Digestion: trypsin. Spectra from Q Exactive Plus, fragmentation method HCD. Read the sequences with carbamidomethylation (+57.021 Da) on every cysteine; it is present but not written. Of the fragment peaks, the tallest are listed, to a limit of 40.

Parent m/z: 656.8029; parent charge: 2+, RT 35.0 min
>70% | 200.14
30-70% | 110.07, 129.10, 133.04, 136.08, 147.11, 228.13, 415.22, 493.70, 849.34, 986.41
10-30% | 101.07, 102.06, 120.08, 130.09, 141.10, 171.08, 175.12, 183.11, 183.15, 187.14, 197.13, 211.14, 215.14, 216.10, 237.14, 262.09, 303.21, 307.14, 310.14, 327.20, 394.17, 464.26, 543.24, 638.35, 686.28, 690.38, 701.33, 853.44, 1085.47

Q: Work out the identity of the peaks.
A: y1 at 147.11, y2 at 307.14, y3 at 394.17, y5 at 686.28, y6 at 849.34, y7 at 986.41, y7 2+ at 493.70, y8 at 1085.47, y8 2+ at 543.24, b2 at 228.13, b3 at 327.20, b4 at 464.26, y1-H2O at 129.10, y1-NH3 at 130.09, a2 at 200.14, VH internal at 237.14, imm E at 102.06, imm H at 110.07, imm C(cam) at 133.04, imm Y at 136.08

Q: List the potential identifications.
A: NIVHYYESCK
Certainty: 0.99
Runners-up: none

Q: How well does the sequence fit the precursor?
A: With a calculated m/z of 656.8032, the error comes to -0.4 ppm.

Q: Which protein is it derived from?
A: H(+)-transporting two-sector ATPase (GL50803_007532, A8BYU1, Giardia intestinalis), residues 589 to 598.

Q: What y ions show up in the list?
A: y1, y2, y3, y5, y6, y7 and y8.